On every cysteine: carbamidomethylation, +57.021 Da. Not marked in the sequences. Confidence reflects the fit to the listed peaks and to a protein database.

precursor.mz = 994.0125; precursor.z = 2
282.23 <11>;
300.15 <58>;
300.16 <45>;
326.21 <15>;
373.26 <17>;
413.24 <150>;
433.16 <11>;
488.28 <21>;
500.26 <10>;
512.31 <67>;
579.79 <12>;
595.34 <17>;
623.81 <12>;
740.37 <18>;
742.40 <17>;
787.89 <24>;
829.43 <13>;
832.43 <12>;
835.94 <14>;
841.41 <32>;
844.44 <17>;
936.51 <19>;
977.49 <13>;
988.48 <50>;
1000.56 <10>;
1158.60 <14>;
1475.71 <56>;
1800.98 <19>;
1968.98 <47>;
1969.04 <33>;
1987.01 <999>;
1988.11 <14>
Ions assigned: 373.26 (y3+) | 488.28 (y4+) | 740.37 (y6+) | 841.41 (y7+) | 988.48 (y8+) | 1158.60 (y10+) | 579.79 (y10++) | 1475.71 (y13+) | 787.89 (y14++) | 844.44 (y15++) | 1800.98 (y16+) | 936.51 (y17++) | 300.16 (b3+) | 413.24 (b4+) | 512.31 (b5+) | 742.40 (b7+) | 829.43 (b8+) | 835.94 (y15-NH3++) | 595.34 (b6-H2O+) | 1987.01 (parent+)
Plausible peptides:
- DALLVTESGIFTHDDVVR	secure, 99%
Modified residues: none
Error: +2.3 ppm
Share of listed intensity explained: 87%
Bond coverage: 12 of 17
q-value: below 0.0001
Organism: Caulobacter vibrioides
Observed mass: 1986.010 Da
Residues whose order the peaks leave open: T6-E7, G9-I10, H13-D14, V16-R18

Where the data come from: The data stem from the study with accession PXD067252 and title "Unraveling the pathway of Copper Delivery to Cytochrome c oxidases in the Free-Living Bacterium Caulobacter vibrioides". Sample source (organism): Caulobacter vibrioides NA1000. Conditions of this sample: strain: NA1000; material: whole cells. The protease here was trypsin. These spectra were measured on timsTOF Pro.